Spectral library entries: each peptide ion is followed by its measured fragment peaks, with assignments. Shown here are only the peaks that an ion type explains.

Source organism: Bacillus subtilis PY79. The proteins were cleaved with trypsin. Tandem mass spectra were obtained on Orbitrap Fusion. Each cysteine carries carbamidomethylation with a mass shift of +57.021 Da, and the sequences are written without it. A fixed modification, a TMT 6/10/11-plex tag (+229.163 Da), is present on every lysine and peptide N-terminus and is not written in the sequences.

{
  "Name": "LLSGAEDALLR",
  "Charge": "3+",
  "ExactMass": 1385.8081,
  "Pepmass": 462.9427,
  "mz_array": [102.06,157.13,158.09,159.08,173.09,175.12,185.13,187.07,199.18,201.09,227.07,227.18,230.17,245.08,271.18,288.20,298.10,300.16,315.26,316.11,343.26,384.26,401.29,428.34,456.34,472.33,515.38,525.36,543.37,569.34,570.33,572.40,582.38,587.35,600.39,643.44,671.43,698.39,716.40,772.48,787.43,800.47,844.45,915.50],
  "intensity_array": [12.6,2.9,4.3,3.4,3.0,28.0,2.4,3.3,3.5,3.1,4.3,2.2,31.7,3.6,13.4,22.3,2.1,5.6,14.1,5.1,43.4,3.8,25.0,5.1,33.2,51.8,5.4,24.8,39.3,2.0,2.2,7.9,20.4,52.1,100.0,22.9,34.6,17.2,23.4,2.7,2.7,5.6,3.5,11.8],
  "ann": ["Imm-E","internal AL-CO","y1-NH3","internal DA-CO","internal AE-CO","y1","internal AL","internal DA","internal LL-CO","internal AE","internal ED-H2O","internal LL","tag ion","internal ED","y2-NH3","y2","internal AED-H2O","internal DAL","a1","internal AED","b1","y3-NH3","y3","a2","b2","y4","a3","b3-H2O","b3","y5-H2O","y5-NH3","a4","b4-H2O","y5","b4","a5","b5","y6-H2O","y6","a6","y7","b6","y8","b7"]
}
Confidence: 0.99

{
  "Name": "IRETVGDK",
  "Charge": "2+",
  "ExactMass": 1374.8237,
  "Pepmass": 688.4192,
  "mz_array": [230.17,315.26,343.26,376.28,482.33,499.36,517.30,548.33,600.40,611.37,628.40,647.39,679.91,712.42,748.44,811.49,868.51,877.49,885.54,983.54,1000.57,1016.56],
  "intensity_array": [70.3,6.9,8.0,81.1,4.1,7.5,3.5,8.5,4.6,7.3,4.2,4.7,61.7,9.8,8.3,6.3,3.3,10.2,4.3,19.2,100.0,4.1],
  "ann": ["tag ion","a1","b1","y1","b2-NH3","b2","y7 2+","y3","a3","b3-NH3","b3","y4","p-NH3 2+","b4-NH3","y5","b5-NH3","b6-NH3","y6","b6","b7-NH3","b7","y7-NH3"]
}
Confidence: 0.99

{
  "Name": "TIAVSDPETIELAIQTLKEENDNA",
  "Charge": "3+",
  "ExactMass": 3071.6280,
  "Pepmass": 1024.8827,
  "mz_array": [187.14,199.11,213.09,215.14,227.10,230.08,230.17,243.13,310.14,328.15,331.22,344.18,444.30,515.34,570.28,572.40,614.41,683.43,701.44,798.46,816.47,913.53,1031.49,1042.56,1048.51,1125.60,1143.61,1161.60,1238.69,1256.70,1262.64,1367.73,1373.68,1385.74,1390.70],
  "intensity_array": [3.9,2.4,2.8,4.8,8.6,2.7,24.1,4.0,22.3,7.4,6.2,2.3,8.1,18.1,2.2,2.3,25.3,2.4,13.6,6.2,100.0,6.4,2.1,17.1,10.1,34.9,18.9,4.7,13.1,3.9,6.5,2.6,3.3,5.1,2.9],
  "ann": ["internal TI-CO","internal PE-CO","internal DP","internal TI","internal PE","internal ND","tag ion","internal IE","internal PET-H2O","internal PET","b1","internal ETI","b2","b3","internal PETIE","internal TLK","b4","b5-H2O","b5","b6-H2O","b6","b7","y7-NH3","b8","y7","b9-H2O","b9","y8","b10-H2O","b10","y9","b11-H2O","y10-NH3","b11","y10"]
}
Confidence: 0.99